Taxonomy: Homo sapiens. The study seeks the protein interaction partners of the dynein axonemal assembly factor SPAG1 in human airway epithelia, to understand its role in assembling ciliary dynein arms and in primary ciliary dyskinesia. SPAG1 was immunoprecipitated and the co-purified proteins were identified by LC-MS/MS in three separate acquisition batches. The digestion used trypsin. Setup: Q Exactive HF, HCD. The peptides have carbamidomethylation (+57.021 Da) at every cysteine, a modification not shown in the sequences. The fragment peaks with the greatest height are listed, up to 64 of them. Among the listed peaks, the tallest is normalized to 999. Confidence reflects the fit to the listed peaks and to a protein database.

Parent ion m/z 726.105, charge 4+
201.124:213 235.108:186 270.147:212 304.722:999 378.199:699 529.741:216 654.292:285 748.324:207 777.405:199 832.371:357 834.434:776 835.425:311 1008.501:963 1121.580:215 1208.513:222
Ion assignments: 378.199 (y4), 777.405 (y8), 834.434 (y9), 1008.501 (y11), 1121.580 (y12), 1208.513 (b9), 654.292 (b10 2+), 748.324 (b12 2+), 832.371 (b14-H2O 2+), 201.124 (TV internal)
Ranked matches:
#1 FCKYEHDDIVSTVSVLSSGTQAVSGSK	90%
Formula: C124H197N33O45S; From protein: Methylosome protein WDR77 (WDR77, Q9BQA1); Residues: 119-145; Species: Homo sapiens; Observed mass: 2900.391 Da; Order not shown by the fragments: F1-I9, S11-T12, V13-V15, T20-V23, S24-K27